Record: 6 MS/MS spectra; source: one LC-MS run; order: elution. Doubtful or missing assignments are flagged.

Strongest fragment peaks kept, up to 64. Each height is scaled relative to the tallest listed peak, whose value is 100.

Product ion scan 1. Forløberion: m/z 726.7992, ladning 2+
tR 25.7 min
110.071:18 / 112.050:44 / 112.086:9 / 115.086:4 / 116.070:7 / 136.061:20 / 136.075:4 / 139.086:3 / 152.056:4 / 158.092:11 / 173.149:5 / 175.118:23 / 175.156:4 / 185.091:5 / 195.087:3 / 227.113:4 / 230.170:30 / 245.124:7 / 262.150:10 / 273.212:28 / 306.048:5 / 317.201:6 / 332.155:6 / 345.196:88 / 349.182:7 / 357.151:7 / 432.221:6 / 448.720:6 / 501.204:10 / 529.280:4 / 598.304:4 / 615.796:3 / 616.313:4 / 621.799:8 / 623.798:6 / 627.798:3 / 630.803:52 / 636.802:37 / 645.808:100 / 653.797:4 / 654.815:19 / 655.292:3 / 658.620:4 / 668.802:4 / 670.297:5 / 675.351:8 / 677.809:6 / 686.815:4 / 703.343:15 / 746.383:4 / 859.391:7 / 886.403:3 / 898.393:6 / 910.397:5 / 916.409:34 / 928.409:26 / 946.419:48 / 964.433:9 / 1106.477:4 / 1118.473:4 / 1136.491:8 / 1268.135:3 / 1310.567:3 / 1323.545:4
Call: [+229.1629]-DPSSSS[+79.9663]SM[+15.9949]SSR
Confidence: low, 50%
Competing matches: [+229.1629]-DPSSSSS[+79.9663]M[+15.9949]SSR [low, 45%]
Peak annotations under the best match: 112.086 is immonium R-NH3, 158.092 is y1-NH3, 175.118 is y1, 230.170 is tag ion, 245.124 is y2-NH3, 262.150 is y2, 317.201 is a1, 332.155 is y3-NH3, 345.196 is b1, 349.182 is y3, 432.221 is y4-CH4SO, 529.280 is b3, 598.304 is b4-H2O, 616.313 is b4, 675.351 is a5, 677.809 is parent-H3PO4^2, 703.343 is b5, 859.391 is b7-H3PO4

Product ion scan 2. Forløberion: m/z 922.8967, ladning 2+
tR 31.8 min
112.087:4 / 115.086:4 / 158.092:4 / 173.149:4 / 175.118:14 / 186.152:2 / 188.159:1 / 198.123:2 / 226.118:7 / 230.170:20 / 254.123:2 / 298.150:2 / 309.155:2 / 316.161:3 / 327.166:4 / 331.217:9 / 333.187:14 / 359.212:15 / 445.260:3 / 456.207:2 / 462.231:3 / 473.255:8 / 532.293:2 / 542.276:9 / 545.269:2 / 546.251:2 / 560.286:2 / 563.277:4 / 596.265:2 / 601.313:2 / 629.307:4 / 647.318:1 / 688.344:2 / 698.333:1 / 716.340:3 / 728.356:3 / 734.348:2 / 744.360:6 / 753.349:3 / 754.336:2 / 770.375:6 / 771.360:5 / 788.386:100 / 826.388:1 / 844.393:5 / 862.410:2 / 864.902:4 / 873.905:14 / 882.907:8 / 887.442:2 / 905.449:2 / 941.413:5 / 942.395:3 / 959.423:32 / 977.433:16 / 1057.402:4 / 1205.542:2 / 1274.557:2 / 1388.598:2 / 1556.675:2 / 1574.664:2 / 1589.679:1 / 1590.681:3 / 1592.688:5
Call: [+229.1629]-ENSSS[+79.9663]QDPQTEGTR
Confidence: fairly high, 85%
Competing matches: [+229.1629]-ENS[+79.9663]SSQDPQTEGTR [very low, 5%]; [+229.1629]-ENSS[+79.9663]SQDPQTEGTR [very low, 5%]
Peak annotations under the best match: 112.087 is immonium R-NH3, 158.092 is y1-NH3, 175.118 is y1, 198.123 is internal-PQ-CO, 226.118 is internal-PQ, 230.170 is tag ion, 309.155 is internal-PQT-H2O, 316.161 is y3-NH3, 327.166 is internal-PQT, 331.217 is a1, 333.187 is y3, 359.212 is b1, 445.260 is a2, 456.207 is internal-PQTE, 462.231 is y4, 473.255 is b2, 532.293 is a3, 542.276 is b3-H2O, 545.269 is y5-H2O, 546.251 is y5-NH3, 560.286 is b3, 563.277 is y5, 629.307 is b4-H2O, 647.318 is b4, 716.340 is b5-H3PO4, 770.375 is y7-H2O, 771.360 is y7-NH3, 788.386 is y7, 844.393 is b6-H3PO4, 873.905 is parent-H3PO4^2, 959.423 is b7-H3PO4, 1057.402 is b7, 1274.557 is y12-H3PO4, 1388.598 is y13-H3PO4

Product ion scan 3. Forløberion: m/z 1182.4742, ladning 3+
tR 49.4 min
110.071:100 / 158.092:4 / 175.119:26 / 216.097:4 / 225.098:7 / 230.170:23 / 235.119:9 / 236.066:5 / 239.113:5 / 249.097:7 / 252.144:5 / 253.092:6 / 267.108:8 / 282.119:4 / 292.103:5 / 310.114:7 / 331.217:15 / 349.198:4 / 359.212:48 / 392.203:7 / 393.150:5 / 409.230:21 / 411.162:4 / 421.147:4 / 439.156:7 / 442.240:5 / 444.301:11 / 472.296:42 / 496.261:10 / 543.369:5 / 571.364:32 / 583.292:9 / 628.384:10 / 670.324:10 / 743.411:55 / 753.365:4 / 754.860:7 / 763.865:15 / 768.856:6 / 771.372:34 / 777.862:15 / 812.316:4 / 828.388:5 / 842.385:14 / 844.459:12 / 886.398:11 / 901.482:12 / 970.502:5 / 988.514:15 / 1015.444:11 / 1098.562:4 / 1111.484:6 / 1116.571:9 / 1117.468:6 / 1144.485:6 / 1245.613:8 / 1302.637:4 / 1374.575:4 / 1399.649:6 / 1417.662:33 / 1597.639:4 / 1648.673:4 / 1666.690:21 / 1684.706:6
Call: [+229.1629]-ELVGDTGSQEGDHEPS[+79.9663]GS[+79.9663]ETEEDTSSSPHR
Confidence: fairly high, 85%
Competing matches: [+229.1629]-ELVGDTGSQEGDHEPSGS[+79.9663]ET[+79.9663]EEDTSSSPHR [very low, 10%]; [+229.1629]-ELVGDTGSQEGDHEPS[+79.9663]GSET[+79.9663]EEDTSSSPHR [very low, 5%]
Peak annotations under the best match: 110.071 is immonium H, 158.092 is y1-NH3, 175.119 is y1, 216.097 is internal-SQ, 225.098 is internal-DH-CO, 230.170 is tag ion, 235.119 is internal-PH, 239.113 is internal-HE-CO, 249.097 is internal-HE-H2O, 253.092 is internal-DH, 267.108 is internal-HE, 310.114 is internal-GDH, 331.217 is a1, 359.212 is b1, 392.203 is y3-NH3, 409.230 is y3, 439.156 is internal-EGDH, 444.301 is a2, 472.296 is b2, 496.261 is y4, 543.369 is a3, 571.364 is b3, 583.292 is y5, 628.384 is b4, 670.324 is y6, 743.411 is b5, 753.365 is y7-H2O, 768.856 is b13-H2O^2, 771.372 is y7, 777.862 is b13^2, 842.385 is b14^2, 844.459 is b6, 886.398 is y8, 901.482 is b7, 970.502 is b8-H2O, 988.514 is b8, 1015.444 is y9, 1098.562 is b9-H2O, 1116.571 is b9, 1144.485 is y10, 1245.613 is b10, 1302.637 is b11, 1374.575 is y12, 1399.649 is b12-H2O, 1417.662 is b12

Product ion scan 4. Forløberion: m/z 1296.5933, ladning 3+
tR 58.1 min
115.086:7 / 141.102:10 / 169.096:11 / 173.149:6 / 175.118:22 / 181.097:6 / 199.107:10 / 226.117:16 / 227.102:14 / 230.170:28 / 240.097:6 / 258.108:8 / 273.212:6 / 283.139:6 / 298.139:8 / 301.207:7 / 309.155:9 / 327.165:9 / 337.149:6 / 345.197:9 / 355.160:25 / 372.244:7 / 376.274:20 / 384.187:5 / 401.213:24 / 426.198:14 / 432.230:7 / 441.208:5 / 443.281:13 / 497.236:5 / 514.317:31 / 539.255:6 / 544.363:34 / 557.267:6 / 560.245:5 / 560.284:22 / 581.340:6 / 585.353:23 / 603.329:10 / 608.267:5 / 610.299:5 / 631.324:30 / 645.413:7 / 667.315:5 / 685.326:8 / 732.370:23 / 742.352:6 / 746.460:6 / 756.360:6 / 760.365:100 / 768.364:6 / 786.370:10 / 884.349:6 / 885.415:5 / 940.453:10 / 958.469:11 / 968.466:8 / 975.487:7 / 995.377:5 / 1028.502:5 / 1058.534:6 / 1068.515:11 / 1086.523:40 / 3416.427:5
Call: [+229.1629]-DSQAEPTQPEQAAEAPAEGGPQTNQLETGASS[+79.9663]PER
Confidence: medium, 75%
Competing matches: [+229.1629]-DSQAEPTQPEQAAEAPAEGGPQTNQLETGAS[+79.9663]SPER [very low, 15%]
Peak annotations under the best match: 141.102 is internal-AP-CO, 169.096 is internal-AP, 175.118 is y1, 181.097 is internal-PT-H2O, 199.107 is internal-PT, 226.117 is internal-QP, 227.102 is internal-EP, 230.170 is tag ion, 240.097 is internal-EQ-H2O, 258.108 is internal-EQ, 283.139 is internal-GPQ, 298.139 is internal-AEP, 309.155 is internal-PTQ-H2O, 327.165 is internal-PTQ, 337.149 is internal-QPE-H2O, 345.197 is b1, 355.160 is internal-QPE, 384.187 is y3-NH3, 401.213 is y3, 426.198 is internal-QAEP, 432.230 is b2, 441.208 is internal-PQTN, 497.236 is internal-PEQAA, 557.267 is y5-H3PO4, 560.284 is b3, 603.329 is a4, 631.324 is b4, 685.326 is y7-H3PO4, 732.370 is a5, 742.352 is b5-H2O, 760.365 is b5, 786.370 is y8-H3PO4, 884.349 is y8, 940.453 is b7-H2O, 958.469 is b7, 995.377 is y9-H2O, 1028.502 is y10-H3PO4, 1058.534 is a8, 1068.515 is b8-H2O, 1086.523 is b8

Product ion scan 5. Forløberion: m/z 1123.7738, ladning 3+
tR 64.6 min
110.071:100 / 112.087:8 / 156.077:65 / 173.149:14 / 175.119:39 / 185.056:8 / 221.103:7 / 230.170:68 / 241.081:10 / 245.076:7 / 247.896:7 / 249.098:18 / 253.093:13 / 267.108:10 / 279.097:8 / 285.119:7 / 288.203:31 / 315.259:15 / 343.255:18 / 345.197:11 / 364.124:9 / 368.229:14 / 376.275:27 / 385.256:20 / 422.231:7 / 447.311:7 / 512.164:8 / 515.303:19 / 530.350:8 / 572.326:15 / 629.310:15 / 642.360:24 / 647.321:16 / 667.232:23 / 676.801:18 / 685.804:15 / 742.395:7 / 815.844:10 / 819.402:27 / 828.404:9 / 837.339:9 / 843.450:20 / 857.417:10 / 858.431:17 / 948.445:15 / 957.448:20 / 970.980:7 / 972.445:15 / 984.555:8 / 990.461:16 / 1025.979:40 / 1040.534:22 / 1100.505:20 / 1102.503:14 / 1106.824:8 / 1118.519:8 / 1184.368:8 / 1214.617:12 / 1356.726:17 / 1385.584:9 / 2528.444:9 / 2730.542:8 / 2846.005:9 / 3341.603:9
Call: [+229.1629]-SQSDLDDQHDY[+79.9663]DSVAS[+79.9663]DEDTDQEPLR
Confidence: very low, 30%
Competing matches: [+229.1629]-SQSDLDDQHDYDS[+79.9663]VAS[+79.9663]DEDTDQEPLR [very low, 25%]; [+229.1629]-SQSDLDDQHDY[+79.9663]DS[+79.9663]VASDEDTDQEPLR [very low, 15%]; [+229.1629]-SQS[+79.9663]DLDDQHDYDSVAS[+79.9663]DEDTDQEPLR [very low, 5%]
Peak annotations under the best match: 110.071 is immonium H, 112.087 is immonium R-NH3, 175.119 is y1, 230.170 is tag ion, 288.203 is y2, 368.229 is y3-NH3, 385.256 is y3, 629.310 is b4-H2O, 642.360 is y5, 647.321 is b4, 676.801 is b10-H2O^2, 685.804 is b10^2, 742.395 is b5-H2O, 857.417 is b6-H2O, 858.431 is y7, 972.445 is b7-H2O, 990.461 is b7, 1100.505 is b8-H2O, 1102.503 is y9, 1118.519 is b8

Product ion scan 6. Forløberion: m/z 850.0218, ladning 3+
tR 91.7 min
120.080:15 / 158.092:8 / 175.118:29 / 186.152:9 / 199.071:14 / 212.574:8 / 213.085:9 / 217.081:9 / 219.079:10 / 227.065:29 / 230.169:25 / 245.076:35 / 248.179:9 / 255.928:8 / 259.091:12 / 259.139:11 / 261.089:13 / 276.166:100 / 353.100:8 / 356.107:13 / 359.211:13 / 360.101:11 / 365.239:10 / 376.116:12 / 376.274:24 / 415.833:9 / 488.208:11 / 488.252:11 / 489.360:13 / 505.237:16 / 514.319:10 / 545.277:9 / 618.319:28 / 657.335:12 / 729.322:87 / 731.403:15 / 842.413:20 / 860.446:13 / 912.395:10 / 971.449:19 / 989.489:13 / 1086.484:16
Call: [+229.1629]-EEGS[+79.9663]DIEDEDMEELLNDTR
Confidence: high, 99%
Peak annotations: 158.092 is y1-NH3, 175.118 is y1, 199.071 is internal-DT-H2O, 217.081 is internal-DT, 227.065 is internal-ED-H2O, 230.169 is tag ion, 245.076 is internal-ED, 259.091 is internal-EE, 259.139 is y2-NH3, 261.089 is internal-ME, 276.166 is y2, 359.211 is b1, 360.101 is internal-DED, 376.116 is internal-EDM, 488.208 is y4-NH3, 488.252 is b2, 505.237 is y4, 545.277 is b3, 618.319 is y5, 729.322 is b5-H3PO4, 731.403 is y6, 842.413 is b6-H3PO4, 860.446 is y7, 971.449 is b7-H3PO4, 989.489 is y8, 1086.484 is b8-H3PO4

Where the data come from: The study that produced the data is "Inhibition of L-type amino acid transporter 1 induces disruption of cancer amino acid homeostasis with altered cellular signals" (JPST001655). organism=Homo sapiens. Recorded for this sample: material: biliary tract cancer cells; strain: KKU-100; time: 15 min; extract: Fe(III)-IMAC phosphopeptide enrichment. Cleavage enzyme: trypsin. Which instrument? Q Exactive.